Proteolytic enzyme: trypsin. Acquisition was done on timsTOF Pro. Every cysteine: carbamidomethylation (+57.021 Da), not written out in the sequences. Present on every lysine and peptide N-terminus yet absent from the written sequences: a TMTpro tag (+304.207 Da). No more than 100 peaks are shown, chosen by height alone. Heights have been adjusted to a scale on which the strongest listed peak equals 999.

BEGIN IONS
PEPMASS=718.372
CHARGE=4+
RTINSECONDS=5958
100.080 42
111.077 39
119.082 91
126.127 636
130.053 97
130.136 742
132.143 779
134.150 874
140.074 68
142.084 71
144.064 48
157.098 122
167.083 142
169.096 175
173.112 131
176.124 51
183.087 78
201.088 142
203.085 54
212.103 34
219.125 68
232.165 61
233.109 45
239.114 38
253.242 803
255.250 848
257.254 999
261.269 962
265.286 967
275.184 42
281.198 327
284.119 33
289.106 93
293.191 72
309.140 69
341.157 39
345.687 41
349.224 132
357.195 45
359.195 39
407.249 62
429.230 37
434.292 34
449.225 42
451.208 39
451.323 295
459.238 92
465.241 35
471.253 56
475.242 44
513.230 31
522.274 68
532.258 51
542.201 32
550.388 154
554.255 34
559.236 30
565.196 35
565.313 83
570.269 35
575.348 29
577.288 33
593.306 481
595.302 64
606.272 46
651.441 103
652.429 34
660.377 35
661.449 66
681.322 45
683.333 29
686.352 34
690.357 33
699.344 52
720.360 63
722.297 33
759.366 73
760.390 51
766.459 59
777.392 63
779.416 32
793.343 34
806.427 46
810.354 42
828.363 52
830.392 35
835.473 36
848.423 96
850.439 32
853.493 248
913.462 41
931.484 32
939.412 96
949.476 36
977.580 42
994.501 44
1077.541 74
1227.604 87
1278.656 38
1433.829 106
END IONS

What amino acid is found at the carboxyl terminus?
Residue: lysine (K).

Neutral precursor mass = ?
2869.459 Da, calculated as (m/z − 1.00728) × 4.

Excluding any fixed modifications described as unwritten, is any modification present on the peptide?
No modification to report.

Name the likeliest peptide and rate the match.
CGAPSATQPATAETQEISDTVK [99%]

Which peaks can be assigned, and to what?
134.15 tag reporter | 132.14 tag reporter | 130.14 tag reporter | 126.13 tag reporter | 593.31 b3 | 451.32 y1 | 853.49 y5 | 550.39 y2 | 651.44 y3 | 848.42 b6 | 1227.60 b10-H2O | 565.31 a3 | 1077.54 b8 | 759.37 b5-H2O | 522.27 b2 | 777.39 b5 | 766.46 y4 | 949.48 b7 | 835.47 y5-H2O | 465.24 b1 | 434.29 y1-NH3 | 690.36 b4 | 931.48 b7-H2O

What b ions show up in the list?
b1, b2, b3, b4, b5, b6, b7 and b8.

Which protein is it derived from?
Cystatin-B (Cstb, G3IKQ6), residues 3 to 24.

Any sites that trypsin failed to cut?
The peptide contains none.